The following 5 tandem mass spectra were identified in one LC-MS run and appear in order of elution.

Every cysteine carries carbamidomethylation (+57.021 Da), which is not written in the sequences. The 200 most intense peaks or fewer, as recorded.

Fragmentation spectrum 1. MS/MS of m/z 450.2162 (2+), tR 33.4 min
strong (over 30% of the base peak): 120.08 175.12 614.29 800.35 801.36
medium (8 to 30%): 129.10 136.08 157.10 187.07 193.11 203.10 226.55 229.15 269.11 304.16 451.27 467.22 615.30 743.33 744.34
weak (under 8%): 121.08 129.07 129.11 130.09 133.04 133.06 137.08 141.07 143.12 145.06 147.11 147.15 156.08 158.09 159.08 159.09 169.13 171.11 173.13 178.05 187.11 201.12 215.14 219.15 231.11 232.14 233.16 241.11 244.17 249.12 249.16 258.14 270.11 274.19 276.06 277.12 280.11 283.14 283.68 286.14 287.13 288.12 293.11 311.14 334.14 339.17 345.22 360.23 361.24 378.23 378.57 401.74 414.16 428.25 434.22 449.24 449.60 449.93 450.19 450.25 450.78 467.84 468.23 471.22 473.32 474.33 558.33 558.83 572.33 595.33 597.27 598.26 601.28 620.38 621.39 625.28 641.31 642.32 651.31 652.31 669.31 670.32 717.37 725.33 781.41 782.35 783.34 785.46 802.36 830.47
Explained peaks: 800.35 y(6) | 120.08 imm. F | 801.36 y(6) iso1 | 175.12 y(1) | 614.29 y(4) | 129.10 a(2) | 136.08 imm. Y | 743.33 y(5) | 157.10 b(2) | 467.22 y(3) | 187.07 GE internal | 744.34 y(5) iso1 | 304.16 y(2) | 159.08 GE-28 internal | 802.36 y(6) iso2 | 286.14 b(3) | 725.33 y(5)-18 | 782.35 y(6)-18 | 783.34 y(6)-17 | 468.23 y(3) iso1 | 287.13 y(2)-17 | 334.14 GEF internal | 283.14 FY-28 internal | 158.09 y(1)-17 | 121.08 imm. F iso1 | 249.12 EF-28 internal | 137.08 imm. Y iso1 | 293.11 YE internal | 258.14 a(3) | 277.12 EF internal | 129.11 imm. R | 311.14 FY internal | 597.27 y(4)-17
ID: VGEFYER (99%)
Chemical formula: C41H58N10O13
Bonds covered: 6 of 6
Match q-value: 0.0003
Order taken from the database: none

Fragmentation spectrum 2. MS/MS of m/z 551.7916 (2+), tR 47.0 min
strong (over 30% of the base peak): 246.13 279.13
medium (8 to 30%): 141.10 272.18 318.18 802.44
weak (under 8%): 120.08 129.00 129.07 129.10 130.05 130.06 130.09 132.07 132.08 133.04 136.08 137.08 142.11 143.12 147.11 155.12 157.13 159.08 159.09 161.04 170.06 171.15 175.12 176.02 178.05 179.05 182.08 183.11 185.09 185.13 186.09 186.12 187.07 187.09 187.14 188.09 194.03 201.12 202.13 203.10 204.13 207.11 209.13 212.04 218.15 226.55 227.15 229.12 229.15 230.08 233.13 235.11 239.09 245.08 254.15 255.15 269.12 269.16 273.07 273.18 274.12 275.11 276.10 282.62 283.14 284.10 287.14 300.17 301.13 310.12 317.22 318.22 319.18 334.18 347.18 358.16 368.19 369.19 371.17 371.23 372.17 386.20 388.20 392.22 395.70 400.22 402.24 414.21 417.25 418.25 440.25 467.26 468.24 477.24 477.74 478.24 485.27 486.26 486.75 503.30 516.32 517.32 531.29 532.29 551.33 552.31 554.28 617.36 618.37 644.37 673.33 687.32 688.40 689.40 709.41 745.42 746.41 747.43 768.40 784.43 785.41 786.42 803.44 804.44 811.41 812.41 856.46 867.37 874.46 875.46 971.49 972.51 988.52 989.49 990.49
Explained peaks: 989.49 y(8) | 874.46 y(7) | 990.49 y(8) iso1 | 201.12 a(2) | 745.42 y(6) | 531.29 y(4) | 175.12 y(1) | 229.12 b(2) | 644.37 y(5) | 971.49 y(8)-18 | 875.46 y(7) iso1 | 402.24 y(3) | 856.46 y(7)-18 | 532.29 y(4) iso1 | 358.16 b(3) | 554.28 b(5)-18 | 202.13 a(2) iso1
ID: IDETIENLR (90%)
Chemical formula: C46H79N13O18
Bonds covered: 7 of 8
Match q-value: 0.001
Order taken from the database: N7-L8

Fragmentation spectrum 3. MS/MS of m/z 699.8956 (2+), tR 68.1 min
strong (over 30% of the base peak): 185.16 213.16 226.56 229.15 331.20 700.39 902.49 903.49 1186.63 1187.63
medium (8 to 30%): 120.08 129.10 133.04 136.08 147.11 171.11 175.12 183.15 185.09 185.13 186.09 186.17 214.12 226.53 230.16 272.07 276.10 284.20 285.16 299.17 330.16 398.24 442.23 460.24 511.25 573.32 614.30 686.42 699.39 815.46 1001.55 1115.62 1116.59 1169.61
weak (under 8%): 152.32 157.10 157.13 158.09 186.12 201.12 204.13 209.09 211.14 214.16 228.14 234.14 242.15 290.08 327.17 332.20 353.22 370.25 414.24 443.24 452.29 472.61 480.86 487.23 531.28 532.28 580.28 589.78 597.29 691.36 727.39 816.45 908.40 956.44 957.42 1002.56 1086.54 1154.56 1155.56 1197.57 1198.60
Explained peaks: 185.16 a(2) | 213.16 b(2) | 902.49 y(8) | 331.20 y(3) | 1186.63 y(11) | 903.49 y(8) iso1 | 1187.63 y(11) iso1 | 186.09 AN internal | 442.23 y(4)-18 | 460.24 y(4) | 1001.55 y(9) | 398.24 b(4) | 129.10 y(1)-18 | 299.17 LAN internal | 573.32 y(5) | 815.46 y(7) | 186.17 a(2) iso1 | 147.11 y(1) | 330.16 SEI internal | 284.20 b(3) | 185.09 PS internal | 1169.61 y(11)-17 | 214.12 NV internal | 185.13 LA internal | 285.16 ANV internal | 1002.56 y(9) iso1 | 186.12 NV-28 internal | 157.10 PS-28 internal | 332.20 y(3) iso1 | 234.14 y(2) | 370.25 a(4) | 158.09 AN-28 internal | 214.16 b(2) iso1 | 157.13 LA-28 internal
ID: VLANVSEIIEPSK (99%)
Chemical formula: C62H107N15O21
Bonds covered: 10 of 12
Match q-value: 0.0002
Order taken from the database: V1-L2, E7-I8

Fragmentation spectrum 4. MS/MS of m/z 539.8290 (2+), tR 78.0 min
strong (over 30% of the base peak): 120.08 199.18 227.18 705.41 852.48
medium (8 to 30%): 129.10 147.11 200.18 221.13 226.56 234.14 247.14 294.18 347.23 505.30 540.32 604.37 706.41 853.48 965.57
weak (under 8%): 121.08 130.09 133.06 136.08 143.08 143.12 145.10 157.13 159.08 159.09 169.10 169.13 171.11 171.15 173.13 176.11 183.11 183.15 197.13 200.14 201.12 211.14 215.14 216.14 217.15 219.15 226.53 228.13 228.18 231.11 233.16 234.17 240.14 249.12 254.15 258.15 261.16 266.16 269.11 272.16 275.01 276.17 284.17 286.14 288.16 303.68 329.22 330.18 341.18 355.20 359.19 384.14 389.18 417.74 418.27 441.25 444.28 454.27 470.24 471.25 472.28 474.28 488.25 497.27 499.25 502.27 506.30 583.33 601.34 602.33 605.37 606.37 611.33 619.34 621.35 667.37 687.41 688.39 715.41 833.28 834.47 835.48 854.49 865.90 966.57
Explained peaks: 199.18 a(2) | 852.48 y(8) | 120.08 imm. F | 227.18 b(2) | 705.41 y(7) | 853.48 y(8) iso1 | 604.37 y(6) | 505.30 y(5) | 129.10 y(1)-18 | 234.14 y(2) | 147.11 y(1) | 706.41 y(7) iso1 | 200.18 a(2) iso1 | 965.57 y(9) | 221.13 FT-28 internal | 347.23 y(3) | 249.12 FT internal | 834.47 y(8)-18 | 418.27 y(4) | 605.37 y(6) iso1 | 201.12 TV internal | 233.16 LF-28 internal | 854.49 y(8) iso2 | 835.48 y(8)-18 iso1 | 228.18 b(2) iso1 | 417.74 y(8)-18(2+) | 966.57 y(9) iso1 | 359.19 TVSA internal | 231.11 FT-18 internal | 173.13 TV-28 internal | 240.14 VSA-18 internal | 121.08 imm. F iso1 | 130.09 y(1)-17 | 258.15 VSA internal | 474.28 y(9)-18(2+) | 216.14 y(2)-18 | 183.11 TV-18 internal | 687.41 y(7)-18 | 261.16 LF internal | 329.22 y(3)-18 | 688.39 y(7)-17 | 159.08 SA internal | 234.17 LF-28 internal iso1 | 288.16 TVS internal
ID: LLFTVSALSK (99%)
Chemical formula: C51H87N11O14
Bonds covered: 9 of 9
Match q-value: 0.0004
Order taken from the database: none

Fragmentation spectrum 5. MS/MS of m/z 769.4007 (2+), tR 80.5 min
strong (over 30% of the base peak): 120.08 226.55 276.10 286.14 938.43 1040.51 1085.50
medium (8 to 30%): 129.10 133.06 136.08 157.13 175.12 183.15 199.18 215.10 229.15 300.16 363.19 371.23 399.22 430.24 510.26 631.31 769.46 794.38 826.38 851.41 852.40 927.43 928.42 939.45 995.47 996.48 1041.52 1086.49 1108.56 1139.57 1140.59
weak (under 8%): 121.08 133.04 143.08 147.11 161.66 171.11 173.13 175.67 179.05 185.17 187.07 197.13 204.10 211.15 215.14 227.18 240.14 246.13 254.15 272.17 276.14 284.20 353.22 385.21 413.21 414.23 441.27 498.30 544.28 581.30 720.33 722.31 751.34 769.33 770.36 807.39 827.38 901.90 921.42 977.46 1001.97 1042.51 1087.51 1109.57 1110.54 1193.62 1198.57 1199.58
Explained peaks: 286.14 b(3) | 120.08 imm. F | 1040.51 y(10) | 927.43 y(9) | 1139.57 y(11) | 215.10 b(2) | 826.38 y(8) | 399.22 b(4) | 371.23 a(4) | 1041.52 y(10) iso1 | 363.19 y(3) | 300.16 DAI internal | 928.42 y(9) iso1 | 129.10 y(1)-18 | 510.26 y(4) | 827.38 y(8) iso1 | 581.30 y(5) | 147.11 y(1) | 1042.51 y(10) iso2 | 284.20 AIV internal | 121.08 imm. F iso1 | 751.34 y(7)-18
ID: VDAIVLTGGMAFSEK (99%)
Chemical formula: C68H112N16O22S
Bonds covered: 10 of 14
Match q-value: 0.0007
Order taken from the database: V1-D2, G8-M10, S13-E14
Looks chimeric with: M[Oxidation]KPITYGMGLIFSGYSNPSAR (3+), giving 175.12 y(1) | 276.14 b(2) | 430.24 y(4) | 631.31 y(6) | 794.38 y(7) | 938.43 y(9) | 995.47 b(9) | 1085.50 y(10) | 1108.56 b(10)

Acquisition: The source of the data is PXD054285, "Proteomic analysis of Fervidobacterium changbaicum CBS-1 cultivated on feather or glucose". The sample originates from Fervidobacterium changbaicum. Experimental condition: strain: CBS-1; genome: CP026721. Digestion was done with trypsin. Spectra were acquired on Orbitrap Exploris 480.